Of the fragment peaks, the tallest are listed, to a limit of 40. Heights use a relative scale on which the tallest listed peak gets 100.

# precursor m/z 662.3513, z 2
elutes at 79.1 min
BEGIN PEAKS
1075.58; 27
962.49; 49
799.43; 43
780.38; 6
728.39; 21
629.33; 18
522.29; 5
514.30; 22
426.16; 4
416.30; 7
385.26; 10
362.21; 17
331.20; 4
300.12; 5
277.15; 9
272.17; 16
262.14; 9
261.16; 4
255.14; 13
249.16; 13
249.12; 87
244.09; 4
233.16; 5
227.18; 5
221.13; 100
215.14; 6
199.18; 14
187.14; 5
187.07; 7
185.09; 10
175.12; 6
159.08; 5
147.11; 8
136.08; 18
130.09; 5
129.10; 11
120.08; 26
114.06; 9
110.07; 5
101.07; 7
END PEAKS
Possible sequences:
#1 TFLYAVDELPR, probability 99%
Chemical formula: C62H94N14O18
Matched intensity: 78%
Residues whose order the peaks leave open: T1-F2
Labelled peaks: 175.12 [y1], 272.17 [y2], 385.26 [y3], 514.30 [y4], 629.33 [y5], 728.39 [y6], 799.43 [y7], 962.49 [y8], 1075.58 [y9], 249.12 [b2], 362.21 [b3], 255.14 [y2-NH3], 221.13 [a2], 233.16 [int. FL-CO], 249.16 [int. LY-CO], 261.16 [int. FL], 277.15 [int. LY], 120.08 [immonium F], 136.08 [immonium Y]

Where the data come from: The sample was digested using trypsin. The instrument was Q Exactive.